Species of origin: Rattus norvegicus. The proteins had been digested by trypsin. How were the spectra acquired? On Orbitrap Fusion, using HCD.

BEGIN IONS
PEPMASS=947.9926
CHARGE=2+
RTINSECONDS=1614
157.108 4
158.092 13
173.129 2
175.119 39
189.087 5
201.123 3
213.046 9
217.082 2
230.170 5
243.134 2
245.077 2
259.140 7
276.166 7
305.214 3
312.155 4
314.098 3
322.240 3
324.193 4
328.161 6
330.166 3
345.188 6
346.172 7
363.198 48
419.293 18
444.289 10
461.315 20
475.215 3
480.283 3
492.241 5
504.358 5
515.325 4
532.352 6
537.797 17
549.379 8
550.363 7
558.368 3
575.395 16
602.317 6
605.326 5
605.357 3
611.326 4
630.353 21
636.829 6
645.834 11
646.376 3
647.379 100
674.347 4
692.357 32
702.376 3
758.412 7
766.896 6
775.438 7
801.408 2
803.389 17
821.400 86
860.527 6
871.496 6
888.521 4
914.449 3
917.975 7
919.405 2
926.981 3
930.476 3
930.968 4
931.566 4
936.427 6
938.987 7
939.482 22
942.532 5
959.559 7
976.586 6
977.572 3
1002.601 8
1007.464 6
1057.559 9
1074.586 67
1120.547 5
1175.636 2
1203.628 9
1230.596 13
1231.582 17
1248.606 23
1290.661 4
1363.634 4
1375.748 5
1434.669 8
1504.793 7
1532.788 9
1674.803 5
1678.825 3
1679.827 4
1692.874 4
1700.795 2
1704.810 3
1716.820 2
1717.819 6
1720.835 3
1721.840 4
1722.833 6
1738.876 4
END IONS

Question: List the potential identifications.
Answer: [+304.2071]-RADQLADESLESTR
P(correct): 0.99

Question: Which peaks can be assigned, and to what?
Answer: y1 = 175.119, y2 = 276.166, y3 = 363.198, y4 = 492.241, y5 = 605.326, y6 = 692.357, y7 = 821.400, y8 = 936.427, y9 = 1007.464, y10 = 1120.547, y11 = 1248.606, y12 = 1363.634, y13 = 1434.669, b1 = 461.315, b2 = 532.352, b3 = 647.379, b4 = 775.438, b5 = 888.521, b6 = 959.559, b7 = 1074.586, b7++ = 537.797, b8 = 1203.628, b8++ = 602.317, b9 = 1290.661, b9++ = 645.834, b10++ = 702.376, b11 = 1532.788, b11++ = 766.896, y1-H2O = 157.108, y1-NH3 = 158.092, y2-NH3 = 259.140, y3-H2O = 345.188, y3-NH3 = 346.172, y4-NH3 = 475.215, y6-H2O = 674.347, y7-H2O = 803.389, y8-NH3 = 919.405, y11-H2O = 1230.596, y11-NH3 = 1231.582, b2-NH3 = 515.325, b3-NH3 = 630.353, b4-NH3 = 758.412, b5-NH3 = 871.496, b6-NH3 = 942.532, b7-NH3 = 1057.559, b9-H2O++ = 636.829, b12-H2O++ = 801.408, a2 = 504.358, a5 = 860.527, a6 = 931.566, a8 = 1175.636, a11 = 1504.793, p-H2O++ = 938.987, p-NH3++ = 939.482, internal-SL-CO = 173.129, internal-ST = 189.087, internal-SL = 201.123, internal-ES = 217.082, internal-LE = 243.134, internal-DE = 245.077, internal-ESL-H2O = 312.155, internal-ESL = 330.166, tag ion = 305.214